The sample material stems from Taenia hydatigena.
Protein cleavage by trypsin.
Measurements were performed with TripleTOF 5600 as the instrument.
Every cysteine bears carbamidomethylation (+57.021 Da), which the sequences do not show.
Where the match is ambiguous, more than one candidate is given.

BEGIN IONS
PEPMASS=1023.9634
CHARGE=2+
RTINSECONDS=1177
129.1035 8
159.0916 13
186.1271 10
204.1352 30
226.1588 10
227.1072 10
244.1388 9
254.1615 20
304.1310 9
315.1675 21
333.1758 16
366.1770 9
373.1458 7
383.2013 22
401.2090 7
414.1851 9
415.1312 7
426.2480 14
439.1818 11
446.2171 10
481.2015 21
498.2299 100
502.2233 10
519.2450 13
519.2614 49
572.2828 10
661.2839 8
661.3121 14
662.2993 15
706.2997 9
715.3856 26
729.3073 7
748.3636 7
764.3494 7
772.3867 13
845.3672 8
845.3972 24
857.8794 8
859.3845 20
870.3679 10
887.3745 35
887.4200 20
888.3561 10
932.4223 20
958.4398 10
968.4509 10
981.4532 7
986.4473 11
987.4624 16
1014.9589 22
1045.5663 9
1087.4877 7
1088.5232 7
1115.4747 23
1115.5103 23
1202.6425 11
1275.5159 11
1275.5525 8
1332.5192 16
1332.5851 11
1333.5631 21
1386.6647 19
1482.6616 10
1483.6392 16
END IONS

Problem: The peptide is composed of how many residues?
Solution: Length: 17 residues.

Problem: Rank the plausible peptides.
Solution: RPEDYPEVECGPVWEGK (very strong)

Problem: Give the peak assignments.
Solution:
- 204.1352: y2
- 333.1758: y3
- 519.2614: y4
- 715.3856: y6
- 772.3867: y7
- 932.4223: y8
- 254.1615: b2
- 383.2013: b3
- 498.2299: b4
- 661.2839: b5
- 887.3745: b7
- 986.4473: b8
- 1115.5103: b9
- 1275.5159: b10
- 857.8794: b14²⁺
- 129.1035: y1-H2O
- 315.1675: y3-H2O
- 502.2233: y4-NH3
- 366.1770: b3-NH3
- 481.2015: b4-NH3
- 870.3679: b7-NH3
- 968.4509: b8-H2O
- 706.2997: b12-H2O²⁺
- 1014.9589: p-H2O²⁺
- 159.0916: imm W

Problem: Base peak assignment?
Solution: m/z 498.2299: b4, the first 4 residues (RPED), charge 1+.

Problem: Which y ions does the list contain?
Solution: y2, y3, y4, y6, y7 and y8.